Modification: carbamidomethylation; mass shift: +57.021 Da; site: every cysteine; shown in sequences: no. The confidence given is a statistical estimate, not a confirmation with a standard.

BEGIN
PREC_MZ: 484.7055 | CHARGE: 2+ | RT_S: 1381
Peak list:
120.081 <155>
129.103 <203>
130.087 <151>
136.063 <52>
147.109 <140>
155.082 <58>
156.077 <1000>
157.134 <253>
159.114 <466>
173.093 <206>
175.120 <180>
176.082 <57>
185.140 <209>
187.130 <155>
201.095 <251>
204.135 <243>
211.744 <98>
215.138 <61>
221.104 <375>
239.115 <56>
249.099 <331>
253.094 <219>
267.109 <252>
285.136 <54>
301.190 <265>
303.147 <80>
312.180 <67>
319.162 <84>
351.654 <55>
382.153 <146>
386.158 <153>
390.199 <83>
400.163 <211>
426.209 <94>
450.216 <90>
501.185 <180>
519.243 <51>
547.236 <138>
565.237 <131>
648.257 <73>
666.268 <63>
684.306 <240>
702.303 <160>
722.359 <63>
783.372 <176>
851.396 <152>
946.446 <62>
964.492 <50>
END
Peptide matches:
1) EHHDFFH: 0.99
Modified residues: none
Elemental formula: C45H53N13O12
Calculated mass: 967.3937 Da
Mass error: +2.9 ppm
Matched intensity: 39%
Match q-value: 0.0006
Organism: Brucella abortus
Neutral mass: 967.396 Da
Peptide ends: one end was not made by the enzyme
Residues the ladder does not order: E1-H2
Marked peaks:
- 156.077: y(1)
- 249.099: b(2)-H2O
- 267.109: b(2)
- 400.163: HDF internal
- 501.185: b(4)-H2O
- 702.303: y(5)
- 120.081: immonium F
- 386.158: b(3)-H2O
- 547.236: y(4)-H2O
- 565.237: y(4)
- 450.216: y(3)
- 303.147: y(2)
- 648.257: b(5)-H2O
- 666.268: b(5)
- 239.115: a(2)
- 351.654: y(5)++
- 285.136: y(2)-H2O

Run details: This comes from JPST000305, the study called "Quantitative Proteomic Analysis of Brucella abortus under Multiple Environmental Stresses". The specimen is from Brucella abortus. Conditions of this sample: strain: 104-M; material: cells. The proteins were cleaved with trypsin. The instrument used was Q Exactive.